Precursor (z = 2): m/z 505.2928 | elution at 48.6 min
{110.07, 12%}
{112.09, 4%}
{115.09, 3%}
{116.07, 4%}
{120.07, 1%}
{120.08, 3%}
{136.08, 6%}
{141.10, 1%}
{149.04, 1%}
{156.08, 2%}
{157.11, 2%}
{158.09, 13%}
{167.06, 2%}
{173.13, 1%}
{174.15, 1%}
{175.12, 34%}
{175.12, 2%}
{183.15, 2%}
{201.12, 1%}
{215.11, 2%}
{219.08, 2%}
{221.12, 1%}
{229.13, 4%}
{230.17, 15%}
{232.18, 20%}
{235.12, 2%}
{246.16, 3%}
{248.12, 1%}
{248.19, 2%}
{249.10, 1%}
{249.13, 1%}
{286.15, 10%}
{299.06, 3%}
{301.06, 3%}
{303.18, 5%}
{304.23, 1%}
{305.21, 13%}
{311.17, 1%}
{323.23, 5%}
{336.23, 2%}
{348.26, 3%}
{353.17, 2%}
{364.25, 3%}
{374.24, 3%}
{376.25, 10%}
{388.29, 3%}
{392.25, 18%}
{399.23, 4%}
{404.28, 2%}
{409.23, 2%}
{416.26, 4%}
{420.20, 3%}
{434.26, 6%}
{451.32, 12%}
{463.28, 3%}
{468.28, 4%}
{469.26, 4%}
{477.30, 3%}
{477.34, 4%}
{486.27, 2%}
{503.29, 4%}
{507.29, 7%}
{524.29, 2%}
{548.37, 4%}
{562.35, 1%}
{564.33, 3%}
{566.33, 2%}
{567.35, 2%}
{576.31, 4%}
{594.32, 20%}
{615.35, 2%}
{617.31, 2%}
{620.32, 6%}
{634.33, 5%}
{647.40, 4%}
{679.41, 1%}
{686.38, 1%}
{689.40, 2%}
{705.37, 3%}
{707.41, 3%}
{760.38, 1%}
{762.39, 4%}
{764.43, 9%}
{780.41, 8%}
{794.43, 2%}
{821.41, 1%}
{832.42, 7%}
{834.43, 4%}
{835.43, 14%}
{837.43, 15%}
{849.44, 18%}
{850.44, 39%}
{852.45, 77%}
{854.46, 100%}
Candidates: {"(tmtpro)-AMSIGAR": "very strong, 99%"}
Modified residues: a TMTpro tag on the N-terminus
Molecular formula: C36[13C]7H77N11[15N]2O12S
Calculated mass: 1008.5711 Da
Error: -0.0 ppm
Explained intensity: 25%
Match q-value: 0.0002
Protein match: Proteasome subunit alpha type-1 (Psma1, Q9R1P4)
Protein's organism: Mus musculus
Stretches of unproven order: none
Fragment ions: 112.09: R-NH3 immonium; 157.11: y1-H2O; 158.09: y1-NH3; 175.12: y1; 229.13: y2-NH3; 246.16: y2; 286.15: y3-NH3; 303.18: y3; 305.21: intact tag; 348.26: a1; 376.25: b1; 399.23: y4-NH3; 416.26: y4; 486.27: y5-NH3; 503.29: y5; 507.29: b2; 566.33: a3; 576.31: b3-H2O; 594.32: b3; 617.31: y6-NH3; 634.33: y6; 679.41: a4; 689.40: b4-H2O; 707.41: b4; 764.43: b5

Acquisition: Derived from Mus musculus. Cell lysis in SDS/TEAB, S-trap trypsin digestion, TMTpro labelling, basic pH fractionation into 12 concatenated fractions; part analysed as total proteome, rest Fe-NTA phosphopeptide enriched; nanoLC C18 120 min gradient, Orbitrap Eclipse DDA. Experimental condition: material: chondrocytes; extract: total protein (unenriched); fraction: 07. Peptides were produced with trypsin as the protease.